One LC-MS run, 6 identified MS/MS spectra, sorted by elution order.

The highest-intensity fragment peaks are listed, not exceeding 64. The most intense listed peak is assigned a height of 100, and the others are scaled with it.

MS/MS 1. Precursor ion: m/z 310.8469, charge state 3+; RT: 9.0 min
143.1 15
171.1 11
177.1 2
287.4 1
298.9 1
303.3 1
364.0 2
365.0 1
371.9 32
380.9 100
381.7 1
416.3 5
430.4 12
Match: AVEENIKK - strong
Cleavages seen: 2 of 7
Interpreted peaks:
| m/z | ion |
|---|---|
| 143.1 | a2 |
| 171.1 | b2 |
| 371.9 | y6-H2O 2+ |
| 380.9 | y6 2+ |
| 430.4 | y7 2+ |

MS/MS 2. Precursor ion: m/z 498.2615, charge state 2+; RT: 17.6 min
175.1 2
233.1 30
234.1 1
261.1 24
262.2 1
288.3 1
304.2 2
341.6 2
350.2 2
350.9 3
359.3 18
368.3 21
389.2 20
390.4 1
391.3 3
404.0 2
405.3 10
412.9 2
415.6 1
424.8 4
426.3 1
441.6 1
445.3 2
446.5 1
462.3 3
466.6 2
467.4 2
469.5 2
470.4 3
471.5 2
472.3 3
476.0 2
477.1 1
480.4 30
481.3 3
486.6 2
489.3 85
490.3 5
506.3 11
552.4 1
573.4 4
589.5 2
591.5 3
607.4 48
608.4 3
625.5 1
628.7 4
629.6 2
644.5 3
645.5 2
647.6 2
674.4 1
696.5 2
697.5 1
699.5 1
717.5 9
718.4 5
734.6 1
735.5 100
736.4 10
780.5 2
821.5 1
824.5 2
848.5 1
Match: FIQTTTER - very strong
Cleavages seen: 6 of 7
Interpreted peaks:
| m/z | ion |
|---|---|
| 233.1 | a2 |
| 261.1 | b2 |
| 304.2 | y2 |
| 359.3 | y6-H2O 2+ |
| 368.3 | y6 2+ |
| 389.2 | b3 |
| 390.4 | b3 M+1 |
| 405.3 | y3 |
| 424.8 | y7 2+ |
| 462.3 | a4 |
| 472.3 | b4-H2O |
| 489.3 | parent-H2O 2+ |
| 506.3 | y4 |
| 573.4 | b5-H2O |
| 591.5 | b5 |
| 607.4 | y5 |
| 608.4 | y5 M+1 |
| 735.5 | y6 |
| 736.4 | y6 M+1 |

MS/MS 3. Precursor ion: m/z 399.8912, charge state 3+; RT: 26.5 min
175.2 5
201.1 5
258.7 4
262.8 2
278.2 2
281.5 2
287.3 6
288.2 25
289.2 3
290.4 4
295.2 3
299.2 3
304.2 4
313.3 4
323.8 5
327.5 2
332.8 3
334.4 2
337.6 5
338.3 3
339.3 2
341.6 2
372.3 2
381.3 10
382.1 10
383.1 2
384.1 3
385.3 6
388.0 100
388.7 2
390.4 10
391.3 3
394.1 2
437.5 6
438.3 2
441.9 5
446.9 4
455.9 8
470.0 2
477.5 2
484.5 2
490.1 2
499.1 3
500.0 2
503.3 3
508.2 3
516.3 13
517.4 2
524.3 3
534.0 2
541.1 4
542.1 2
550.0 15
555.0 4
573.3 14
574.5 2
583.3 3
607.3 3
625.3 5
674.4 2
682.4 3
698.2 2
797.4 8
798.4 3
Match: VTHVSTGDILR - very strong
Cleavages seen: 10 of 10
Interpreted peaks:
| m/z | ion |
|---|---|
| 175.2 | y1 |
| 201.1 | b2 |
| 287.3 | y5 2+ |
| 288.2 | y2 |
| 313.3 | b6 2+ |
| 338.3 | b3 |
| 381.3 | y7 2+ |
| 390.4 | b8-H2O 2+ |
| 455.9 | b9 2+ |
| 516.3 | y4 |
| 517.4 | y4 M+1 |
| 524.3 | b5 |
| 550.0 | y10 2+ |
| 573.3 | y5 |
| 574.5 | y5 M+1 |
| 607.3 | b6-H2O |
| 625.3 | b6 |
| 674.4 | y6 |
| 682.4 | b7 |
| 797.4 | b8 |
| 798.4 | b8 M+1 |

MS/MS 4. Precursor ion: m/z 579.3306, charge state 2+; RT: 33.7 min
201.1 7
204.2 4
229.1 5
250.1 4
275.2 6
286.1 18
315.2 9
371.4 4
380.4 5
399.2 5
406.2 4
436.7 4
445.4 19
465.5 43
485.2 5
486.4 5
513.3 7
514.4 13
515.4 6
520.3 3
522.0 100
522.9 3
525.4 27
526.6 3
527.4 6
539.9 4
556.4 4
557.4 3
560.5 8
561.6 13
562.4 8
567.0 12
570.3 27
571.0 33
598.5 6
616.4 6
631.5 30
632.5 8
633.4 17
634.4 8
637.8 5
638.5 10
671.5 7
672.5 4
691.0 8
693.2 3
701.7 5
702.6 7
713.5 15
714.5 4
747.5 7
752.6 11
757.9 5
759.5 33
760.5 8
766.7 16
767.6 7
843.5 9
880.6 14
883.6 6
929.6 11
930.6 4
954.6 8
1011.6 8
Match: DLGLKADGIAGK - very strong
Cleavages seen: 10 of 11
Interpreted peaks:
| m/z | ion |
|---|---|
| 201.1 | a2 |
| 204.2 | y2 |
| 229.1 | b2 |
| 275.2 | y3 |
| 286.1 | b3 |
| 380.4 | y8 2+ |
| 399.2 | b4 |
| 445.4 | y5 |
| 465.5 | y10 2+ |
| 522.0 | y11 2+ |
| 527.4 | b5 |
| 560.5 | y6 |
| 570.3 | parent-H2O 2+ |
| 598.5 | b6 |
| 631.5 | y7 |
| 632.5 | y7 M+1 |
| 713.5 | b7 |
| 714.5 | b7 M+1 |
| 759.5 | y8 |
| 760.5 | y8 M+1 |
| 883.6 | b9 |
| 929.6 | y10 |
| 930.6 | y10 M+1 |
| 954.6 | b10 |
| 1011.6 | b11 |

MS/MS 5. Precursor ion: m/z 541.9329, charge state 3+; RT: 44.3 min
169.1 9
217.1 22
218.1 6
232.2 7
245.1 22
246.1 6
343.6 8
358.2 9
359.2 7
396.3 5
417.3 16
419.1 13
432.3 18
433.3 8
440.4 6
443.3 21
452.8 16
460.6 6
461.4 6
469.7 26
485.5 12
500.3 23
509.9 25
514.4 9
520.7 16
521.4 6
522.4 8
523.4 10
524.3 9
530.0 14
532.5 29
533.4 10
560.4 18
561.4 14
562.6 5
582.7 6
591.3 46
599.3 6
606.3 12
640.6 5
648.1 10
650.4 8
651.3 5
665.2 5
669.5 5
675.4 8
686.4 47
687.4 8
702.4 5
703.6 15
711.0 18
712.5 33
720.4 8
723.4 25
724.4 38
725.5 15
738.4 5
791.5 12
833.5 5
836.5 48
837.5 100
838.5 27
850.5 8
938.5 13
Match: VTEIYNAM[Oxidation]WGPAAGK - very strong
Cleavages seen: 9 of 14
Interpreted peaks:
| m/z | ion |
|---|---|
| 343.6 | y7 2+ |
| 396.3 | b7 2+ |
| 417.3 | y8 2+ |
| 443.3 | y5 or b4 |
| 452.8 | y9 2+ |
| 469.7 | b8 2+ |
| 500.3 | y6 |
| 509.9 | y10 2+ |
| 591.3 | y11 2+ or b10 2+ |
| 606.3 | b5 |
| 648.1 | y12 2+ |
| 675.4 | b12 2+ |
| 686.4 | y7 |
| 687.4 | y7 M+1 |
| 711.0 | b13 2+ |
| 712.5 | y13 2+ |
| 720.4 | b6 |
| 791.5 | b7 |
| 833.5 | y8 |
| 938.5 | b8 |

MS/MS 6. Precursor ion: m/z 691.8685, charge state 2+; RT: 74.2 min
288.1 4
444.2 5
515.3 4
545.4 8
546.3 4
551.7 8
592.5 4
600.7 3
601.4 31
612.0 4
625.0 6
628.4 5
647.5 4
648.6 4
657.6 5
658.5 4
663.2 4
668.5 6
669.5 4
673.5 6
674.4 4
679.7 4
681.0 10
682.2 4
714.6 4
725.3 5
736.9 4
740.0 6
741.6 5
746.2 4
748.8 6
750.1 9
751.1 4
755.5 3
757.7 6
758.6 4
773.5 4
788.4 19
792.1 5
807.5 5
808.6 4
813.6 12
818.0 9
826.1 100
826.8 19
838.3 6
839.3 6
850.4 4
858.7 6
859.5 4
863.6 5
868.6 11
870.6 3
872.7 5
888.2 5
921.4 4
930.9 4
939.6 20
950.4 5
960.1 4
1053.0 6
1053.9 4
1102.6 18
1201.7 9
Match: AQSLGGQLLAYVY - strong
Cleavages seen: 6 of 12
Interpreted peaks:
| m/z | ion |
|---|---|
| 444.2 | y3 |
| 515.3 | y4 |
| 628.4 | y5 |
| 741.6 | y6 |
| 755.5 | b8 |
| 850.4 | b9-H2O |
| 868.6 | b9 |
| 939.6 | b10 |
| 1102.6 | b11 |
| 1201.7 | b12 |

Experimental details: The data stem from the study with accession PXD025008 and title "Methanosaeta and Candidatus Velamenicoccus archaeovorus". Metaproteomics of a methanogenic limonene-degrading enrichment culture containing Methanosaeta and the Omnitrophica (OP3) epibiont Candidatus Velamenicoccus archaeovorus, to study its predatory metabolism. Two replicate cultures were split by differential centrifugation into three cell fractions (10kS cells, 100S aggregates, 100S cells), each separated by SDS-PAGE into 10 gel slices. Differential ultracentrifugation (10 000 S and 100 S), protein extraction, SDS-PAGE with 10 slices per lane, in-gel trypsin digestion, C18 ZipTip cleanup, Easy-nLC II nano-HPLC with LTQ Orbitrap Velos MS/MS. Recorded for this sample: run type: fraction series; organism: Methanosaeta and Candidatus Velamenicoccus archaeovorus (enrichment culture); material: cells; medium: methanogenic medium with limonene as carbon source; fraction: gel slice 10. Digestion of the proteins employed trypsin. Instrument used: LTQ Orbitrap Velos. Fragmentation used: CID. Fragment m/z values are accurate only to about 0.5.